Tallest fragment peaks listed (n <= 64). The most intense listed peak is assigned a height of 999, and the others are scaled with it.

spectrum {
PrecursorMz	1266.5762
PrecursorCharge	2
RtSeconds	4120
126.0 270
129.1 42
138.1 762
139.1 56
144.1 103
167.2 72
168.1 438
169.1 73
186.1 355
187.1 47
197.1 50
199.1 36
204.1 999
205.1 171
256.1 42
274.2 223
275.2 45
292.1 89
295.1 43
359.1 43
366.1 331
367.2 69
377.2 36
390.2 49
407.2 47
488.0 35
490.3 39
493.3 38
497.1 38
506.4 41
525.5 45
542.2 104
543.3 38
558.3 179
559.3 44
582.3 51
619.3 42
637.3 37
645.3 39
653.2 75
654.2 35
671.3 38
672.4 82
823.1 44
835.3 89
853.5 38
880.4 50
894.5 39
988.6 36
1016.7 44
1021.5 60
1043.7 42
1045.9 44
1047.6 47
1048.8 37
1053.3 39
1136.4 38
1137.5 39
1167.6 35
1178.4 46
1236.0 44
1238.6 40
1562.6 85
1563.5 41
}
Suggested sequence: FFTCTAIGEPESIDWYNPQGEK, probability 0.90
Mods: none | Molecular formula: C115H162N26O37S | Precursor mass error: +2.5 ppm | Backbone bonds with an ion: 8 of 21 | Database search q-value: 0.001 | Observed mass: 2531.138 Da
Assignments: 129.1 (y(1)-H2O), 295.1 (b(2)), 558.3 (y(5)), 559.3 (y(5) M+1), 582.3 (b(5)-H2O), 653.2 (b(6)-H2O), 671.3 (b(6)), 672.4 (y(6)), 835.3 (y(7)), 1021.5 (y(8)), 1136.4 (y(9)), 1178.4 (b(11)-H2O), 1562.6 (y(13)), 1563.5 (y(13) M+1)

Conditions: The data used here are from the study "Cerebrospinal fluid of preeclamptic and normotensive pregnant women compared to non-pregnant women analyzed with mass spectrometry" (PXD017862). Organism: Homo sapiens. Conditions of this sample: material: cerebrospinal fluid; clinical group: non-pregnant. Proteolytic enzyme: trypsin. MS instrument: Orbitrap Fusion Lumos | fragmentation: HCD. Fragment m/z values are accurate only to about 0.5.